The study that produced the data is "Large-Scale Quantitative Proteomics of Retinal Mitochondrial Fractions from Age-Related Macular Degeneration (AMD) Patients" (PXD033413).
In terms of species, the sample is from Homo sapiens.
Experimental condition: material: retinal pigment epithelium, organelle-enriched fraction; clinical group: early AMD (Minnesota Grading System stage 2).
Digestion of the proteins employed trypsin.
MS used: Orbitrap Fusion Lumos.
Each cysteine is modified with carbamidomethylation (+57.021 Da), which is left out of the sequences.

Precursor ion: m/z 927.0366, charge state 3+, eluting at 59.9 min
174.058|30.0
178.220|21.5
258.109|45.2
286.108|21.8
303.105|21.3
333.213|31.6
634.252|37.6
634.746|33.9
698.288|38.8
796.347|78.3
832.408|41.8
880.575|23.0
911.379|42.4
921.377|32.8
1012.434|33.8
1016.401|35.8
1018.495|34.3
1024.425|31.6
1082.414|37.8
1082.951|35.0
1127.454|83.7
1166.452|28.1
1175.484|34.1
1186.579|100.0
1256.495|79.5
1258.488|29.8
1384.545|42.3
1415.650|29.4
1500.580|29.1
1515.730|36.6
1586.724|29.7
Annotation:
333.213,y3 +SVK
796.347,y7
911.379,y8 +D
1012.434,y9 +T
1127.454,y10 +D
1256.495,y11 +E
1384.545,y12 +Q
1024.425,y17²⁺
174.058,b1 +[Acetyl]-M
303.105,b2 +E
1016.401,b7
634.252,b9²⁺ +HN
698.288,b10²⁺ +Q
1166.452,y19-NH3²⁺
921.377,parent-NH3³⁺
258.109,int. EQ
Assignment: [Acetyl]-MEQWDHFHNQQEDTDSCSESVK
Confidence in the match: 99%
Modified residues: acetylation on the N-terminus
Chemical formula: C114H163N33O45S2
Matched intensity: 56%
Bonds covered: 12 of 21
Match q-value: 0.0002
Protein match: Macrophage scavenger receptor types I and II (MSR1, P21757)
Protein positions: 1-22
Organism: Homo sapiens